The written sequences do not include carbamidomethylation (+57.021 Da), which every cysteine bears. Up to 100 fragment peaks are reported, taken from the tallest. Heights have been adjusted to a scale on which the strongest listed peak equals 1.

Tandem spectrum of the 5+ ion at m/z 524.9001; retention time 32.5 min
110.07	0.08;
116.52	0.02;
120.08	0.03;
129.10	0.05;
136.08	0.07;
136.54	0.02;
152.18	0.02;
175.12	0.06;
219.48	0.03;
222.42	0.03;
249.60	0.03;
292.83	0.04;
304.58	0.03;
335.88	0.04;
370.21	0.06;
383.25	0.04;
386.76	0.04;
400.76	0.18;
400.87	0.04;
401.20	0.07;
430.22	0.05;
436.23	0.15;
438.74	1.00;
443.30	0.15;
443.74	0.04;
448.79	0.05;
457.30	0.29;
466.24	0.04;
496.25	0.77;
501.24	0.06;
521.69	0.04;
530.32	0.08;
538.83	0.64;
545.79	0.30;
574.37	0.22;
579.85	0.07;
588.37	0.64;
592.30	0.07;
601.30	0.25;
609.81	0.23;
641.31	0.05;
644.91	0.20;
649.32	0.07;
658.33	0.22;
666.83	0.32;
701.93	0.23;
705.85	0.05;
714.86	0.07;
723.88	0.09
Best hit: KKIRHHIYVLNQVDHFRFNR
Estimated probability: 0.99
Competing matches: none close
Mods: none
Molecular formula: C120H186N40O27
Error: +8.8 ppm
Explained intensity: 83%
Cleavages seen: 13 of 19
Protein: Beta-1,4-galactosyltransferase 7 (B4GALT7, Q9UBV7)
Position in protein: 122-141
Protein's organism: Homo sapiens
Measured neutral mass: 2619.464 Da
Residues whose order the peaks leave open: I3-H6, F16-R17, F18-N19
Fragment annotation: y6^2+ at 438.74, y7^2+ at 496.25, b9^2+ at 588.37, b8^2+ at 538.83, y10^2+ at 666.83, y8^2+ at 545.79, b7^2+ at 457.30, y9-17^2+ at 601.30, y9^2+ at 609.81, b11^2+ at 701.93, y10-17^2+ at 658.33, b10^2+ at 644.91, b6^2+ at 400.76, y3 at 436.23, immonium H at 110.07, b8-17^2+ at 530.32, b9-17^2+ at 579.85, immonium Y at 136.08, y11-17^2+ at 714.86, y1 at 175.12, y5^2+ at 370.21, b2^2+ at 129.10, y6-17^2+ at 430.22, b7-17^2+ at 448.79, y6^3+ at 292.83, immonium F at 120.08

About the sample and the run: Derived from Homo sapiens. The protease here was trypsin. The method of fragmentation was HCD.